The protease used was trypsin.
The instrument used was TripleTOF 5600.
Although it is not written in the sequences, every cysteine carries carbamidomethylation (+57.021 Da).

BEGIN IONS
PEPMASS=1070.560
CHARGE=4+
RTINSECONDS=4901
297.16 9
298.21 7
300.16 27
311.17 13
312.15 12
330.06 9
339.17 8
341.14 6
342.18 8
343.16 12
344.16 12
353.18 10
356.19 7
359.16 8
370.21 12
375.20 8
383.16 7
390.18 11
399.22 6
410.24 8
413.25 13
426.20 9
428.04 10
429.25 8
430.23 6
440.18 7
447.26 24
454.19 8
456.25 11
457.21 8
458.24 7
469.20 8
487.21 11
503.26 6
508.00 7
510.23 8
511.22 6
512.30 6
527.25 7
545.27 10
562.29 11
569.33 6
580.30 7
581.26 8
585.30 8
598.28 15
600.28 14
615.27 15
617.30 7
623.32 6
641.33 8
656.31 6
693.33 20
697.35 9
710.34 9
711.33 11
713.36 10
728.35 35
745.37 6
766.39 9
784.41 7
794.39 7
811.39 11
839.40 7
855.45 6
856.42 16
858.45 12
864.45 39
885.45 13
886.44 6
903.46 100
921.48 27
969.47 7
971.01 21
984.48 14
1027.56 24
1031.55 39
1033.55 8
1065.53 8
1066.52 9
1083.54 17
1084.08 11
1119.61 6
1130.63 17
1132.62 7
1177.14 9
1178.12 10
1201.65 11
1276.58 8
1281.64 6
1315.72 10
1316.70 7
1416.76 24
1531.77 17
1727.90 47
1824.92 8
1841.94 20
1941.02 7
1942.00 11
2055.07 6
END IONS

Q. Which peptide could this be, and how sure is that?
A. GDVSQQLQQVQNFIGQGVDAIIVNPVDTNAVKPIMDQATK
Assignment confidence: high, 99%
Not ruled out: -

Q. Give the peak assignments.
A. {"y4": 447.26, "y5 +D": 562.29, "y6 +M": 693.33, "y8 +PI": 903.46, "y9 +K": 1031.55, "y10 +V": 1130.63, "y11 +A": 1201.65, "y12 +N": 1315.72, "y13 +T": 1416.76, "y14 +D": 1531.77, "y14^2": 766.39, "y16 +PV": 1727.90, "y16^2": 864.45, "y17 +N": 1841.94, "y17^2": 921.48, "y18 +V": 1941.02, "y18^2": 971.01, "y19^2 +I": 1027.56, "y20^2 +I": 1084.08, "y21^2 +A": 1119.61, "y22^2 +D": 1177.14, "b4": 359.16, "b5 +Q": 487.21, "b6 +Q": 615.27, "b7 +L": 728.35, "b8 +Q": 856.42, "b9 +Q": 984.48, "b10 +V": 1083.54, "y4-H2O": 429.25, "y4-NH3": 430.23, "y8-H2O": 885.45, "y8-NH3": 886.44, "y16-H2O^2": 855.45, "y17-NH3": 1824.92, "b4-H2O": 341.14, "b5-H2O": 469.20, "b7-H2O": 710.34, "b7-NH3": 711.33, "b8-NH3": 839.40, "b10-H2O": 1065.53, "b10-NH3": 1066.52, "internal AII": 298.21, "internal DAI": 300.16, "internal VNP": 311.17, "internal PVD": 312.15, "internal VQN": 342.18, "internal GVDA": 343.16, "internal SQQ": 344.16, "internal QQV": 356.19, "internal QQL": 370.21, "internal NFI": 375.20, "internal QNF": 390.18, "internal VDAI": 399.22, "internal VNPV": 410.24, "internal NPVD": 426.20, "internal QNFI": 503.26, "internal PVDTN": 527.25, "internal PVDTNA": 598.28, "internal PIMDQA": 656.31}